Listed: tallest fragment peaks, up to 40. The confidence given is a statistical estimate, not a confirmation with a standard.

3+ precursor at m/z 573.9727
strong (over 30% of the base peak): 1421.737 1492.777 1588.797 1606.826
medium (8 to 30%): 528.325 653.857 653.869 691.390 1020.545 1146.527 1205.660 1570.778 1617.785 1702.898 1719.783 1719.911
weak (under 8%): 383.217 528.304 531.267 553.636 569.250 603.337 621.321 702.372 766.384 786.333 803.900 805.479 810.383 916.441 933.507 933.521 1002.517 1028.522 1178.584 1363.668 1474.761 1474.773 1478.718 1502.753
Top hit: INADTGKSELYQRPK (0.99)
Molecular formula: C74H122N22O25
Calculated mass: 1718.8951 Da
Precursor mass error: +0.7 ppm
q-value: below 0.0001
Taxon: Chryseobacterium nematophagum
Order not shown by the fragments: G6-K7, Q12-K15
Matched peaks:
- y4, 528.325
- y10^2, 603.337
- y11^2, 653.857
- y5, 691.390
- y12-H2O^2, 702.372
- y14^2, 803.900
- b9, 916.441
- y7, 933.521
- y8, 1020.545
- y10, 1205.660
- y12, 1421.737
- y13-H2O, 1474.761
- y13, 1492.777
- y14-H2O, 1588.797
- y14, 1606.826
- precursor, 1719.911

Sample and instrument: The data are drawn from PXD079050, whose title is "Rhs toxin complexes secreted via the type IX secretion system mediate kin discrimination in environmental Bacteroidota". The sample material stems from Chryseobacterium nematophagum. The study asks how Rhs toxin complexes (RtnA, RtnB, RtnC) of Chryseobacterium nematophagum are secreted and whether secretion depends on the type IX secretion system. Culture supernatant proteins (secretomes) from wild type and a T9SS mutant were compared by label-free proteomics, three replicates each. Experimental condition: material: culture supernatant (secreted proteins); genotype: wild type; time: overnight culture; extract: TCA precipitation. The peptides result from digestion with trypsin. Mass spectrometer: timsTOF HT.